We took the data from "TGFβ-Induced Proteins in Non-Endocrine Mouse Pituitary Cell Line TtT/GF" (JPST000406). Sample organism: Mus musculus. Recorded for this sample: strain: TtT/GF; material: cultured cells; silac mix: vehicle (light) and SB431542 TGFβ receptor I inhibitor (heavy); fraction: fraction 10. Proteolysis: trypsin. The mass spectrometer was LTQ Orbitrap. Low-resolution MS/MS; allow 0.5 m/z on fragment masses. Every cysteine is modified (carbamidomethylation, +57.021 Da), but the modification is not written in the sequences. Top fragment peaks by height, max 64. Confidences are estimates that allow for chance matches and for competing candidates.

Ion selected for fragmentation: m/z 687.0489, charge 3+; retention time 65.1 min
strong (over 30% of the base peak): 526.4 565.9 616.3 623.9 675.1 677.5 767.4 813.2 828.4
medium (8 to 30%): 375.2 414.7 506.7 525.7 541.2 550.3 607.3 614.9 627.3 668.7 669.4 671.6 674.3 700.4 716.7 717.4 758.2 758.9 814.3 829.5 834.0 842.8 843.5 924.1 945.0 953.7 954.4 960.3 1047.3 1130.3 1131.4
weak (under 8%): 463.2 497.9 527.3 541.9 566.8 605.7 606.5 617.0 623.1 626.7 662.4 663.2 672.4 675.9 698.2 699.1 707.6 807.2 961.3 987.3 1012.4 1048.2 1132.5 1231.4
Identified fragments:
375.2: b3
414.7: b7^2
463.2: b8^2
497.9: b9-18^2
506.7: b9^2
526.4: y4
527.3: y4 iso1
541.2: b10-18^2
550.3: b10^2
607.3: y11-18^2
614.9: b11-18^2
616.3: y11^2
623.9: b11^2
627.3: y5
698.2: y6
700.4: b6
716.7: b13^2
767.4: b14^2
813.2: y7
814.3: y7 iso1
828.4: b7
829.5: b7 iso1
834.0: y15-18^2
842.8: y15^2
924.1: y16^2
945.0: b17-18^2
953.7: b17^2
960.3: y8
961.3: y8 iso1
1012.4: b9
1047.3: y9
1048.2: y9 iso1
1231.4: y11
Sequences that fit: {"VIR[+6.0201]PLDQPSSFDATPYIK[+6.0201]": "99%"}
PTMs: a heavy SILAC label on R3 and a heavy SILAC label on K18; Precursor error: +2.9 ppm; Share of listed intensity explained: 59%; Cleavages seen: 12 of 17; Source protein: Cullin-associated NEDD8-dissociated protein 1 (Cand1, Q6ZQ38); Protein positions: 549-566; Taxon: Mus musculus; Observed mass: 2058.125 Da; Stretches of unproven order: V1-I2, P4-D6, P15-I17